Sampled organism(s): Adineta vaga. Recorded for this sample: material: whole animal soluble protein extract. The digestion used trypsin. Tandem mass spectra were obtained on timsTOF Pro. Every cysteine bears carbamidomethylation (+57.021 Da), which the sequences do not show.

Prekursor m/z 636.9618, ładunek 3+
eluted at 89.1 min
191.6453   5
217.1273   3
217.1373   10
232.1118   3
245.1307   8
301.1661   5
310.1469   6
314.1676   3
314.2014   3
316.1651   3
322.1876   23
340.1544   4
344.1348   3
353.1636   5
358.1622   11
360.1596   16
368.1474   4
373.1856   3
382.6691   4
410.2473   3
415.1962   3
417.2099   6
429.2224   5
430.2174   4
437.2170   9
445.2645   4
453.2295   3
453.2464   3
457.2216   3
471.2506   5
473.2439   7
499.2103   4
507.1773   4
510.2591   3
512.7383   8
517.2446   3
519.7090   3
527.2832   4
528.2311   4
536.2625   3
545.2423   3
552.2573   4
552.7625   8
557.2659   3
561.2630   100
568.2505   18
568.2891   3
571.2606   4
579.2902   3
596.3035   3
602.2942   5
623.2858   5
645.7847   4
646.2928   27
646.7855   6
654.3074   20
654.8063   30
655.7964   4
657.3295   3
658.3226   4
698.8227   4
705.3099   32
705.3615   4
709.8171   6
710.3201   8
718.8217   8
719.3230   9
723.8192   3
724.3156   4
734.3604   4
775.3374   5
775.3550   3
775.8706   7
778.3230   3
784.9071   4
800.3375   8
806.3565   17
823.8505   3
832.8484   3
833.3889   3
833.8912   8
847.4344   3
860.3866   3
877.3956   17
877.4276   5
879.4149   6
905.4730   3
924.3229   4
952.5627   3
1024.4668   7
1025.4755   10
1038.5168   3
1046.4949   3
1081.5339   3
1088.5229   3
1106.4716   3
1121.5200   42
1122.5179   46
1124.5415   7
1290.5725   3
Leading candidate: MIDIEWPFATHMDFR (confidence 0.99)
Theoretical neutral mass: 1907.8699 Da
Explained intensity: 62%
Bonds covered: 12 of 14
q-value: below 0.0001
Precursor neutral mass: 1907.864 Da
Order taken from the database: M1-I2, F14-R15
Labelled peaks: 217.1373 [a2] | 245.1307 [b2] | 316.1651 [int(PFA)] | 322.1876 [y2] | 353.1636 [y5++] | 358.1622 [int(DIE)] | 360.1596 [b3] | 417.2099 [int(PFAT)] | 437.2170 [y3] | 457.2216 [int(FATH)] | 473.2439 [b4] | 512.7383 [y8++] | 517.2446 [y12+++] | 552.2573 [y9-H2O++] | 561.2630 [y9++] | 568.2505 [y4] | 602.2942 [b5] | 645.7847 [y10-NH3++] | 654.3074 [y10++] | 654.8063 [y10++ 13C] | 705.3099 [y5] | 709.8171 [y11-H2O++] | 710.3201 [y11-NH3++] | 718.8217 [y11++] | 719.3230 [y11++ 13C] | 775.3550 [y12++] | 806.3565 [y6] | 860.3866 [y7-NH3] | 877.3956 [y7] | 1024.4668 [y8] | 1121.5200 [y9] | 1122.5179 [y9 13C] | 1290.5725 [y10-NH3]